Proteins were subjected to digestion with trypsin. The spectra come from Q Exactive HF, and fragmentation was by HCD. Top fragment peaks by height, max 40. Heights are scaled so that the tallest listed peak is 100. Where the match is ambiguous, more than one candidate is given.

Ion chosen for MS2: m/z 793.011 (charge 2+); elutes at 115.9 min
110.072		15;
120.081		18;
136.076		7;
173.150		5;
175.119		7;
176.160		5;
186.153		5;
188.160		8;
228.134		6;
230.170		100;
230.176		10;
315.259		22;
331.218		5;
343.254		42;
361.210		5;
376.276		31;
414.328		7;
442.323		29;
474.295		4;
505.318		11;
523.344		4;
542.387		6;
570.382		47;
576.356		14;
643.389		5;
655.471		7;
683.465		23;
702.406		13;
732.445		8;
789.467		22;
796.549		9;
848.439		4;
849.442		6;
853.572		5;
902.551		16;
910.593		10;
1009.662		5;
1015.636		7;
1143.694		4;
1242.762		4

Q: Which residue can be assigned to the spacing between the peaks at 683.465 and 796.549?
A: The distance between the peaks is 113.084, which fits the residue mass of leucine or isoleucine (L/I), 113.084.

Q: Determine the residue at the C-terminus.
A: Lysine [K].

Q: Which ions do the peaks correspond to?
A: 228.134 internal-VQ, 230.170 tag ion, 315.259 a1, 343.254 b1, 376.276 y1, 414.328 a2, 442.323 b2, 505.318 y2, 542.387 a3, 570.382 b3, 576.356 y3, 655.471 a4, 683.465 b4, 732.445 y5, 789.467 y6, 796.549 b5, 853.572 b6, 902.551 y7, 910.593 b7, 1009.662 b8, 1015.636 y8, 1143.694 y9, 1242.762 y10

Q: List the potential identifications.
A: [TMT6plex]-LVQLLGGVAEK[TMT6plex] [secure, 99%]

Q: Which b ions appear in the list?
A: b1, b2, b3, b4, b5, b6, b7 and b8.

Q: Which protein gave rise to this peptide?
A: Phosphatidylinositol 4-phosphate 3-kinase C2 domain-containing subunit alpha (PIK3C2A, O00443), residues 1052 to 1062.

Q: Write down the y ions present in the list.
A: y1, y2, y3, y5, y6, y7, y8, y9 and y10.

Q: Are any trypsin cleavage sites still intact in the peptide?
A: No site was missed.